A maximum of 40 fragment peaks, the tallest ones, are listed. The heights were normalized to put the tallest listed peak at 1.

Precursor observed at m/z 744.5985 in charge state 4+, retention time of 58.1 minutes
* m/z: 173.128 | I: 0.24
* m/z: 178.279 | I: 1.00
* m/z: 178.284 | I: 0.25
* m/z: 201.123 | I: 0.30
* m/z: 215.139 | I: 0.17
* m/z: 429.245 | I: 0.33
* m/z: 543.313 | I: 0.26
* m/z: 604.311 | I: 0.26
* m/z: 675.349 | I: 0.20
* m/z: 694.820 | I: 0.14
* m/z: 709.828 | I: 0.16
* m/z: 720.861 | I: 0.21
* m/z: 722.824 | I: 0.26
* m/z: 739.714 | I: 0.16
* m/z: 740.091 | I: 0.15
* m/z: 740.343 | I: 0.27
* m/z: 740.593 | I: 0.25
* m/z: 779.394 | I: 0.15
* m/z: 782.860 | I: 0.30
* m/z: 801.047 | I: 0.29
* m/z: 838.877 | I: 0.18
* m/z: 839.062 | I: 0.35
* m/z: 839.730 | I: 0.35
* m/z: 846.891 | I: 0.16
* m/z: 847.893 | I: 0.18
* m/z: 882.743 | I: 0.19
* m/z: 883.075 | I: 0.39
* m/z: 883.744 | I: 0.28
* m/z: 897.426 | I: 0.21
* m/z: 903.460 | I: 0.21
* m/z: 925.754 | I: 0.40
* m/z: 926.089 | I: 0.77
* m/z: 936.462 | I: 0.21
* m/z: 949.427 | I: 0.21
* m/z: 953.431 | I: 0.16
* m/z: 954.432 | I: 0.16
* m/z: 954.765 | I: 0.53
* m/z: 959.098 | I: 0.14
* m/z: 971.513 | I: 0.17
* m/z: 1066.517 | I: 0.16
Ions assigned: 173.128 a2; 201.123 b2; 543.313 y5; 740.091 precursor-H2O++++; 740.343 precursor-NH3++++; 740.593 precursor-NH3++++ isotope; 782.860 y14++; 801.047 y21+++; 839.062 y22+++; 846.891 y15++; 882.743 y23+++; 883.075 y23+++ isotope; 925.754 y24+++; 926.089 y24+++ isotope; 954.765 y25+++; 971.513 y9
Matches:
* LSEMNPDHIFVQFSDDENADKPDALK, 0.90
Monoisotopic mass: 2974.3655 Da | Intensity explained: 47% | Bonds covered: 9 of 25 | From protein: Iron-uptake system-binding protein (feuA, P40409) | Location: 242-267 | Organism: Bacillus subtilis

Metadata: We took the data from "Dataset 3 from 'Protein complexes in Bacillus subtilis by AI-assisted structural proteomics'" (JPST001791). Taxonomy: Bacillus subtilis subsp. subtilis str. 168. Sample details: strain: 168; material: cells, soluble proteome; treatment: in-cell crosslinking with DSSO; extract: crosslinked peptides enriched by cation exchange and size exclusion chromatography. The proteins had been digested by trypsin. Analysis was carried out on Orbitrap Fusion Lumos.